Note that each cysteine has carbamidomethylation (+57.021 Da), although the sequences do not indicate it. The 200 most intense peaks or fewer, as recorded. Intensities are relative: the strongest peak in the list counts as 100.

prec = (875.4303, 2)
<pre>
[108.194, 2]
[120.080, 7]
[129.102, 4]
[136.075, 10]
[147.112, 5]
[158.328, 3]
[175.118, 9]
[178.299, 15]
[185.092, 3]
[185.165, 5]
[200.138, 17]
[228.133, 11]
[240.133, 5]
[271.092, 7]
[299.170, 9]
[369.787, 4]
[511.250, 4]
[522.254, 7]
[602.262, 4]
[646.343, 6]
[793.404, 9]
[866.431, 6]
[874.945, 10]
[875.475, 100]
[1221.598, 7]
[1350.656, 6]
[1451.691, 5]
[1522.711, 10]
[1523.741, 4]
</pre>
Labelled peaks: y1 (147.112); y5 (646.343); y6 (793.404); y10 (1221.598); y11 (1350.656); y12 (1451.691); y13 (1522.711); b2 (228.133); b3 (299.170); y1-H2O (129.102); b5-H2O (511.250); a2 (200.138); prec-H2O++ (866.431); F immonium (120.080)
Best match: NLATESNQVFEELQK
Probability correct: 99%
Molecular formula: C75H120N20O28; Theoretical neutral mass: 1748.8581 Da; Share of listed intensity explained: 36%; Cleavages seen: 7 of 14

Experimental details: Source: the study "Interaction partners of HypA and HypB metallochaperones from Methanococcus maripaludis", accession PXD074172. This sample is of Methanococcus maripaludis origin. The sample: material: Strep-Tactin affinity-purified protein complexes. The protein sample was treated with trypsin for digestion. Acquired on Orbitrap Fusion Lumos.